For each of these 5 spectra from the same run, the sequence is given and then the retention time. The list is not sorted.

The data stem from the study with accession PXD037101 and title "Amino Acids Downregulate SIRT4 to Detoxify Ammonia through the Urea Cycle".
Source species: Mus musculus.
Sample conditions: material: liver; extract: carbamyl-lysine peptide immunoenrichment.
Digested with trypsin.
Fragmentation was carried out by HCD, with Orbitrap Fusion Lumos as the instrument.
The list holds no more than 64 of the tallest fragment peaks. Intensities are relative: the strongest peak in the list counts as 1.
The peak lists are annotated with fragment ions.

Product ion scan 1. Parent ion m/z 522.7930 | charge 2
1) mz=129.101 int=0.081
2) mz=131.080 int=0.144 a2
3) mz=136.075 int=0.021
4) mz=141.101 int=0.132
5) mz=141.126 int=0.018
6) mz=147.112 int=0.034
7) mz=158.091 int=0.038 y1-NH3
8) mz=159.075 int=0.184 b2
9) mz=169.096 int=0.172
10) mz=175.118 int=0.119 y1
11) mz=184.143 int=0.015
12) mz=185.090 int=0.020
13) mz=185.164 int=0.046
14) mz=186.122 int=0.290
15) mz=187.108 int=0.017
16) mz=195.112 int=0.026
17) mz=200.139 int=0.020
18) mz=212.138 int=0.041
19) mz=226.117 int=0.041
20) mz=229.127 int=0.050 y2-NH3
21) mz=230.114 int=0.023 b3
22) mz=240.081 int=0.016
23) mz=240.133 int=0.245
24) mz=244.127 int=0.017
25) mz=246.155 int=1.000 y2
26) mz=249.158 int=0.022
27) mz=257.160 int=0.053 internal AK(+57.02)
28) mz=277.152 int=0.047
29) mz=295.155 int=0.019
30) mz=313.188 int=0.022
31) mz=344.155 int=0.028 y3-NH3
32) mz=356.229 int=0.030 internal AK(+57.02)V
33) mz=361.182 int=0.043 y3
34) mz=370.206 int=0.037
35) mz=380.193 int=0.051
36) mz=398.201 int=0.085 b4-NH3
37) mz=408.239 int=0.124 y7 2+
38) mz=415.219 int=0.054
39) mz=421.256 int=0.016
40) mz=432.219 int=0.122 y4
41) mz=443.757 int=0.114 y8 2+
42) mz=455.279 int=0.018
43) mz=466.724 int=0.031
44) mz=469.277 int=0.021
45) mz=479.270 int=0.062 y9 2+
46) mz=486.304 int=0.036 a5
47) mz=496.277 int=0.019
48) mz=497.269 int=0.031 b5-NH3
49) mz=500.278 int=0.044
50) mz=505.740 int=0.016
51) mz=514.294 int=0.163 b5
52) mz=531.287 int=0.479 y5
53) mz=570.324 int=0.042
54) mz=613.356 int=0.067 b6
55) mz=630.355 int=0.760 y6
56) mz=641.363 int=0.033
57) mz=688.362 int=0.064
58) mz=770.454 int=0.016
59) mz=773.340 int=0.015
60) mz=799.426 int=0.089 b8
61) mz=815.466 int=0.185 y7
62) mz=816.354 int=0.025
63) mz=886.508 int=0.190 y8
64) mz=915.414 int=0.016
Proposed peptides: {"SAAK(+57.02)VVADAR": 0.90}
Elution time: 14.2 minutes

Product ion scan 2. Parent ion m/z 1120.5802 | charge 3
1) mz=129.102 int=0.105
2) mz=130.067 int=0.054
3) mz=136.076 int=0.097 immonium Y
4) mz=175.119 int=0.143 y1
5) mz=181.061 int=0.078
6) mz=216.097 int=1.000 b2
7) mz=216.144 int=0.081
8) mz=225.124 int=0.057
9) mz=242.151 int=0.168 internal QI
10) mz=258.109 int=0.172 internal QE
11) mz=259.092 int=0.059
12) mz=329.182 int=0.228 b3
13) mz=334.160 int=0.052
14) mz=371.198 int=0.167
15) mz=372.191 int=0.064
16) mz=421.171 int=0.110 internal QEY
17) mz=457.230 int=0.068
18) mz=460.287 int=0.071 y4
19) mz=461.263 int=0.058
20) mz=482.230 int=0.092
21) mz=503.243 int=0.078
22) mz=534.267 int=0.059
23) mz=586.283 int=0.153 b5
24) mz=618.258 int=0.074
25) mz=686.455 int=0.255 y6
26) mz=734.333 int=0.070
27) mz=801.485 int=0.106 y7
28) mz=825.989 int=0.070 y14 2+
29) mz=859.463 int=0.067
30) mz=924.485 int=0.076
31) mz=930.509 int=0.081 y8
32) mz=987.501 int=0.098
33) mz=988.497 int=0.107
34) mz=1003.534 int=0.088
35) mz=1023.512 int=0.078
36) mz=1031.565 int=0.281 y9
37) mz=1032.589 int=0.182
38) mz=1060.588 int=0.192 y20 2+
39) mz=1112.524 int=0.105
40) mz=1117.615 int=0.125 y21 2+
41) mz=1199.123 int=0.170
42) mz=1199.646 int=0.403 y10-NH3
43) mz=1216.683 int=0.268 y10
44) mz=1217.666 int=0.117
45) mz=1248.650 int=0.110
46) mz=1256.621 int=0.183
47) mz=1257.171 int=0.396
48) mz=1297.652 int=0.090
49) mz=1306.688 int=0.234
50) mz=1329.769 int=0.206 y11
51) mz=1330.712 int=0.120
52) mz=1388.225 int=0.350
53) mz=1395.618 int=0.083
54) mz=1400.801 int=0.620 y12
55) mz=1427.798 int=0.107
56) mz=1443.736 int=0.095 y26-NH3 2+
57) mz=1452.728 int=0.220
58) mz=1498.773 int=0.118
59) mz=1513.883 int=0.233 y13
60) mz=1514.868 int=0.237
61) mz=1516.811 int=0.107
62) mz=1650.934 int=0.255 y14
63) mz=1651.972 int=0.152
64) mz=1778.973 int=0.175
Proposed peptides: {"SQIQEYVDYNGGAGVQHIALK(+57.02)TEDIITAIR": 0.90}
Elution time: 50.4 minutes

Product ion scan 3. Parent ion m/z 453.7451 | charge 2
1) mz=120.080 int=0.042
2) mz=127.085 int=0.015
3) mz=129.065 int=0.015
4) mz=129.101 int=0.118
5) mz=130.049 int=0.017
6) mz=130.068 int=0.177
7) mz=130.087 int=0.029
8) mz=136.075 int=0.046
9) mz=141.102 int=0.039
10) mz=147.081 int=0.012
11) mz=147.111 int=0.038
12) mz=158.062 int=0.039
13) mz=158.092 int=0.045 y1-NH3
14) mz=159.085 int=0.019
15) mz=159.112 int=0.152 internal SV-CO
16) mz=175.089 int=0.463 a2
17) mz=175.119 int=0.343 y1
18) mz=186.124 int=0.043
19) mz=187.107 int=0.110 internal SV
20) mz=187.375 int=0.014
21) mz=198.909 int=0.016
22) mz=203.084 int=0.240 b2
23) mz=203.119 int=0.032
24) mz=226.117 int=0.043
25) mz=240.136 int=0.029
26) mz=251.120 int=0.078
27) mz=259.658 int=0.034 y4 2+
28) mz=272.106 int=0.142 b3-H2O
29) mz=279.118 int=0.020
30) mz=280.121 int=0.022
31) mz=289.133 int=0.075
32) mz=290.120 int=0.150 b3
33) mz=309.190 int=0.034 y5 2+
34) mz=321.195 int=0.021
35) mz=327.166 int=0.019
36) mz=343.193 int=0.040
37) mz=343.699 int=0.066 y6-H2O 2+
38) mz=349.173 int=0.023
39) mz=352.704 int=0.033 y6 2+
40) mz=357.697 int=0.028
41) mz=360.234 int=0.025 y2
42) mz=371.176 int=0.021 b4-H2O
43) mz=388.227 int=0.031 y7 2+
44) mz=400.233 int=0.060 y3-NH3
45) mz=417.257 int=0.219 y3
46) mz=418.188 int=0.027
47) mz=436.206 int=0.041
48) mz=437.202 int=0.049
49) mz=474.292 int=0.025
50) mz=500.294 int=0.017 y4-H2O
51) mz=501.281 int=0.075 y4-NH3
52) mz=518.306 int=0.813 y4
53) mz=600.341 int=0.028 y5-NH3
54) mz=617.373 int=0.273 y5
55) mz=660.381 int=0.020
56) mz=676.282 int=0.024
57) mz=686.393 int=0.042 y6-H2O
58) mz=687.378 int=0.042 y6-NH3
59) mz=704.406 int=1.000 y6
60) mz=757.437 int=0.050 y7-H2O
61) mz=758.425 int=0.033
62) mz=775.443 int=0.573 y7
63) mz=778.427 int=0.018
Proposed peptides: {"MASVTGK(+57.02)R": 0.90}
Elution time: 9.0 minutes

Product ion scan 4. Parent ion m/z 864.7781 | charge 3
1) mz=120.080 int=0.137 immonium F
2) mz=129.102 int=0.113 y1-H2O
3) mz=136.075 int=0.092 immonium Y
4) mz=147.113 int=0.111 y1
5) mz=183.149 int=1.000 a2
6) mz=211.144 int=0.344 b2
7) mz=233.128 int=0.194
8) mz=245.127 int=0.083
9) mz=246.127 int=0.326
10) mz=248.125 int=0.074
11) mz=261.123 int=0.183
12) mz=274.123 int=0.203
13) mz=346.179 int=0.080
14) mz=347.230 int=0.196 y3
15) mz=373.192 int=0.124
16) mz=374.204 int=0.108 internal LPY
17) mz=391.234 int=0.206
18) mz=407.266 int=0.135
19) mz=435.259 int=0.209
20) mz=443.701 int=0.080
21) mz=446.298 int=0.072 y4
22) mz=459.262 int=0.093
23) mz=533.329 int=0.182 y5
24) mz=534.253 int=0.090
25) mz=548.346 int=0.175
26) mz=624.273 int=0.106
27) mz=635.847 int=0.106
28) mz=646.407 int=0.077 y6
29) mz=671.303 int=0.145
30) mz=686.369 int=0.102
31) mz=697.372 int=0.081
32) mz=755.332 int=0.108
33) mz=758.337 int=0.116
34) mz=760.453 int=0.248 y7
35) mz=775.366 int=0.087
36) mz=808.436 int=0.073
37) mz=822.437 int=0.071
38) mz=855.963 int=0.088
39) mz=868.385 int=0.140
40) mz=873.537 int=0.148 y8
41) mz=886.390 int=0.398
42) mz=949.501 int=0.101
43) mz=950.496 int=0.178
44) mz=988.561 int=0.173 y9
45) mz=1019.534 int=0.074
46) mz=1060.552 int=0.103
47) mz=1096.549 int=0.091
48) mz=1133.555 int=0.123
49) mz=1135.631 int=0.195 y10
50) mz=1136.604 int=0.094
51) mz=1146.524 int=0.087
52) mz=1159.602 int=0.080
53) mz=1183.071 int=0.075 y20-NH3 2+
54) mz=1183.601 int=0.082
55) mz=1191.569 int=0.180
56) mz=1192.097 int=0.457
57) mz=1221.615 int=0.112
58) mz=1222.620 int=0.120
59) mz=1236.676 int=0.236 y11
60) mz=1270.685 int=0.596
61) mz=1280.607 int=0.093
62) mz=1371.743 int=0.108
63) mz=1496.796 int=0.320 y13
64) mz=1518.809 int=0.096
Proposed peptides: {"PLPYLC(+57.02)HSQPYTFDINLSVSLK": 0.98}
Elution time: 52.1 minutes

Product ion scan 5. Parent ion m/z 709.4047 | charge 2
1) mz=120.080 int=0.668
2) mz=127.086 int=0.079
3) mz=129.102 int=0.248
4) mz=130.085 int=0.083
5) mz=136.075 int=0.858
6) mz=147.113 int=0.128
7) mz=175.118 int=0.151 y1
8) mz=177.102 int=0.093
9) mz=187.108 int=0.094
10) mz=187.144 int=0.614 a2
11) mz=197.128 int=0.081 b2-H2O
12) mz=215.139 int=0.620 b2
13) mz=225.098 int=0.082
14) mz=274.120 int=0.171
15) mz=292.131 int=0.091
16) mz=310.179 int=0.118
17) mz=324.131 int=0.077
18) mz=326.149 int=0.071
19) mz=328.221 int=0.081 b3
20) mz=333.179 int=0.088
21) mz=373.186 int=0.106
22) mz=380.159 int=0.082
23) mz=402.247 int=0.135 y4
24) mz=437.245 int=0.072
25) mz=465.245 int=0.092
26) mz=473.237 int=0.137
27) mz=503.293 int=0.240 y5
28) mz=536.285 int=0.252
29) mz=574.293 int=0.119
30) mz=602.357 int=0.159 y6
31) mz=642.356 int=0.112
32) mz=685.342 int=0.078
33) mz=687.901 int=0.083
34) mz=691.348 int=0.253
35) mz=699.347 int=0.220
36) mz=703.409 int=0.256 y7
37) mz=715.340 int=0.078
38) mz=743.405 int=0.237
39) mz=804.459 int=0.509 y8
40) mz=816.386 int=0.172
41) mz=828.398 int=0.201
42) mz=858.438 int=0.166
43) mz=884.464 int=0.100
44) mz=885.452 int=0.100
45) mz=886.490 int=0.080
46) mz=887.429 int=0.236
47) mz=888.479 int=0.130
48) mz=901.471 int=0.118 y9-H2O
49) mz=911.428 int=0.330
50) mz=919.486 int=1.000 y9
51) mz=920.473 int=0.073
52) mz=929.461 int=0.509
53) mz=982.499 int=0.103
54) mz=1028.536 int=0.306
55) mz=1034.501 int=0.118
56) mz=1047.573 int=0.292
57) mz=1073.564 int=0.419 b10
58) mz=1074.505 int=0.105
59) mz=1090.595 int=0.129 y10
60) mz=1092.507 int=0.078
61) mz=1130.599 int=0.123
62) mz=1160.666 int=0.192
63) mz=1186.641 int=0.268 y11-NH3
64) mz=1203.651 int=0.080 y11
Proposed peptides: {"TLLK(+43.01)DTTVTGLGR": 0.90}
Elution time: 37.3 minutes